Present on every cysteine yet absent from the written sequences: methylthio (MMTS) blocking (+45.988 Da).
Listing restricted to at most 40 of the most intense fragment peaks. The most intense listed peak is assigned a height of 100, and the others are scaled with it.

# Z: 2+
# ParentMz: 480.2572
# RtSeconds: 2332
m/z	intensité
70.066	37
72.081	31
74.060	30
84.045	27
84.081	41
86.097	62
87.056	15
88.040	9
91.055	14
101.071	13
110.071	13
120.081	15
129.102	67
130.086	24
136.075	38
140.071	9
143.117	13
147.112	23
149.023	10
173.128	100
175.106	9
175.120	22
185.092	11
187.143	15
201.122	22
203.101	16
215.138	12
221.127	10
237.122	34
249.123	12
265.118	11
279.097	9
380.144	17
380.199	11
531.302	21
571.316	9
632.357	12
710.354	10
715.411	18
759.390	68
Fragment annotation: 70.066 -> P immonium, 84.081 -> K-NH3 immonium, 86.097 -> L/I immonium, 87.056 -> N immonium, 173.128 -> a2, 175.120 -> y1, 201.122 -> b2, 380.199 -> y7++, 531.302 -> y4, 759.390 -> y7
Candidate: SLGGNPMKR
Estimated confidence: 0.90
Alternative assignments: none in contention
Modified residues: none
Chemical formula: C39H70N14O12S
Error: -2.1 ppm
Matched intensity: 42%
Cleavages seen: 3 of 8
Source protein: Tricalbin-3 (TCB3, Q03640)
Organism: Saccharomyces cerevisiae
Observed mass: 958.500 Da
Order not fixed by the main ion series: S1-L2, G3-N5, P6-K8

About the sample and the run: Sampled organism(s): Saccharomyces cerevisiae. Proteolysis was carried out with trypsin. Run on Q Exactive.